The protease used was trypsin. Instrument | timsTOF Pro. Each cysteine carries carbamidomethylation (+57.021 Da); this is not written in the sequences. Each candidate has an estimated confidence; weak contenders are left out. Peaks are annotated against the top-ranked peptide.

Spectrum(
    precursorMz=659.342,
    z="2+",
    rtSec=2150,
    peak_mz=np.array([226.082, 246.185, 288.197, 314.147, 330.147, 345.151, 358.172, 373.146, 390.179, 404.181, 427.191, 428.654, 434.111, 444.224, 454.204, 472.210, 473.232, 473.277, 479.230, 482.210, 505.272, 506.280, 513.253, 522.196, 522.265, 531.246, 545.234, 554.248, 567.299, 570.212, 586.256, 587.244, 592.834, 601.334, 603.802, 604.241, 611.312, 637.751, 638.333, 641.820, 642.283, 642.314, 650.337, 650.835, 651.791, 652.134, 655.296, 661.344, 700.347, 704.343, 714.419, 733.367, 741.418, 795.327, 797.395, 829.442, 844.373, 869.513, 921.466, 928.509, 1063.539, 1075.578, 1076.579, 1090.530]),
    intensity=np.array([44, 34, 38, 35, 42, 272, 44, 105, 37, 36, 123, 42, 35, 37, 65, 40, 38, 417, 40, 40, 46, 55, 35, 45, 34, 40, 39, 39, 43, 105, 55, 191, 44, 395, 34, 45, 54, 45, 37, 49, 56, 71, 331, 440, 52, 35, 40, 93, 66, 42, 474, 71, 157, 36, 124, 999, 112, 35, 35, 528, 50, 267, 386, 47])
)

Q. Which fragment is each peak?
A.
b2-NH3: 226.08
y2: 288.20
b3-NH3: 373.15
b4-NH3: 472.21
y4: 473.28
b5-H2O: 586.26
b5-NH3: 587.24
y5: 601.33
parent-H2O^2: 650.34
parent-H2O^2 13C: 650.84
y6: 714.42
y7: 829.44
y8: 928.51
y9: 1075.58

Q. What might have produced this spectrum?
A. QNFVDLQGQLR
Confidence in the match: confident
Competing matches: none close

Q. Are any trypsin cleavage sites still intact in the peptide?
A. No.

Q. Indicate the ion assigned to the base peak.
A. m/z 829.442 is due to y7, that is, the last 7 residues (DLQGQLR), charge 1+.

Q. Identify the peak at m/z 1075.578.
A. The ion at m/z 1075.578 is y9, corresponding to the last 9 residues (FVDLQGQLR), charge 1+.

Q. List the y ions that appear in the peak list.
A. y2, y4, y5, y6, y7, y8 and y9.